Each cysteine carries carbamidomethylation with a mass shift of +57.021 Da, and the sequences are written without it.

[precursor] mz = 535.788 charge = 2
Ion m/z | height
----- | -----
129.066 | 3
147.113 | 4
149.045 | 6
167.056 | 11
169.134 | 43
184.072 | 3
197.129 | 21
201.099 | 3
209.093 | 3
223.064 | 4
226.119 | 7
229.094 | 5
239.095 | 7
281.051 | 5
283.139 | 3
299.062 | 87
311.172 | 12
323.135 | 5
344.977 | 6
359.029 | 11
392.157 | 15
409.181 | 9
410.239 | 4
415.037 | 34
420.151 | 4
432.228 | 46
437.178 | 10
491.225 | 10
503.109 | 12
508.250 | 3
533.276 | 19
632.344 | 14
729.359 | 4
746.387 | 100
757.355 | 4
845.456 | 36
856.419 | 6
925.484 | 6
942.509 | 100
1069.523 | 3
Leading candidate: GAPVNVTPGMK
Match confidence: 99%
Modified residues: none; Backbone bonds with an ion: 7 of 10; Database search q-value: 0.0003; Source protein: Uncharacterized protein LOC113491711 (LOC113491711, A0A7E5V8L2); Protein positions: 369-379; Order taken from the database: G1-A2, P8-M10
Peak assignments:
| m/z | ion |
|---|---|
| 147.11 | y1+ |
| 432.23 | y4+ |
| 533.28 | y5+ |
| 632.34 | y6+ |
| 746.39 | y7+ |
| 845.46 | y8+ |
| 942.51 | y9+ |
| 129.07 | b2+ |
| 226.12 | b3+ |
| 729.36 | y7-NH3+ |
| 925.48 | y9-NH3+ |
| 169.13 | internal-PV-CO |
| 197.13 | internal-PV |
| 311.17 | internal-PVN |
| 410.24 | internal-PVNV |

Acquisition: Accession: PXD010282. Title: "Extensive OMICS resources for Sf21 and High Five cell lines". Species in the dataset: Spodoptera frugiperda and Trichoplusia ni. Sample conditions: strain: High Five; material: cells; extract: tryptic peptides, high pH reversed-phase prefractionated; method: MaxQuant Andromeda peak list, HCD FTMS. The protease used was trypsin. Fragment peaks have been charge-reduced to 1+ wherever their charge could be determined.